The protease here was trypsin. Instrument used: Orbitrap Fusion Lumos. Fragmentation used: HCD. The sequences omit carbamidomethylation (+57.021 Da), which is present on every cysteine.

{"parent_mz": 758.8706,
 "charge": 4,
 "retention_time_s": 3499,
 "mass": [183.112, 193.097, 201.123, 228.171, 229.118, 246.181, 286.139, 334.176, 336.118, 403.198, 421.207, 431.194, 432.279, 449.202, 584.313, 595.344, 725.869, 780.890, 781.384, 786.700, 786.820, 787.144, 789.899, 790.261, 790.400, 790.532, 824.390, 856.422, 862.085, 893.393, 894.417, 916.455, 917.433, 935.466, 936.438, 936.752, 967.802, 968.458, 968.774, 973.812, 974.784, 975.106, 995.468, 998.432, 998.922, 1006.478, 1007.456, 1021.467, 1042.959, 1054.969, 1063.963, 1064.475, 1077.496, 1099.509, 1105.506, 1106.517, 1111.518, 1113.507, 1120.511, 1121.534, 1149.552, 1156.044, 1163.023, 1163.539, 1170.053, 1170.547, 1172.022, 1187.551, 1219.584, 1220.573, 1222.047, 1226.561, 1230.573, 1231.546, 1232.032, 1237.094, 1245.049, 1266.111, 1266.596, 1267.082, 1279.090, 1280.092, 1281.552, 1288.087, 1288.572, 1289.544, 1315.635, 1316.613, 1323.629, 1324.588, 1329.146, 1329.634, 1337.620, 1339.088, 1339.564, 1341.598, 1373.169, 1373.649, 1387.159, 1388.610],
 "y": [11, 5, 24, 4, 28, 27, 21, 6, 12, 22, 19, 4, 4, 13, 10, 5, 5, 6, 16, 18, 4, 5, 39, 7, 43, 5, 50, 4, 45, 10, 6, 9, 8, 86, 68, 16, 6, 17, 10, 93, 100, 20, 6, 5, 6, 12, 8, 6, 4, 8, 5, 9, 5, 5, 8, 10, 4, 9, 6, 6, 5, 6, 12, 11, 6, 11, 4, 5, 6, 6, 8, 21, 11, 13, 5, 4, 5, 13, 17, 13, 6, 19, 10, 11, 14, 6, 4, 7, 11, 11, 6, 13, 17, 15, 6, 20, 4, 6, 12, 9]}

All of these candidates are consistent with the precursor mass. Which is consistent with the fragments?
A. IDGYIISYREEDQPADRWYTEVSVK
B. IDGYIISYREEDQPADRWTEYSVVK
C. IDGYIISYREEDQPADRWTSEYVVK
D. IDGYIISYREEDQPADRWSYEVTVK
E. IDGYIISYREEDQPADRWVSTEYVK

Option: B; peptide: IDGYIISYREEDQPADRWTEYSVVK.

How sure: firm
Interpreted peaks: 246.181 y2; 432.279 y4; 595.344 y5; 584.313 y9 2+; 725.869 y12 2+; 789.899 y13 2+; 786.700 y19 3+; 824.390 y20 3+; 862.085 y21 3+; 916.455 y22 3+; 935.466 y23 3+; 973.812 y24 3+; 229.118 b2; 286.139 b3; 449.202 b4; 1219.584 b20 2+; 228.171 y2-H2O; 780.890 y13-H2O 2+; 781.384 y13-NH3 2+; 1170.547 y19-H2O 2+; 431.194 b4-H2O; 201.123 a2; 421.207 a4; 334.176 internal GYI; 336.118 internal DGY; 790.400 y13 2+ M+1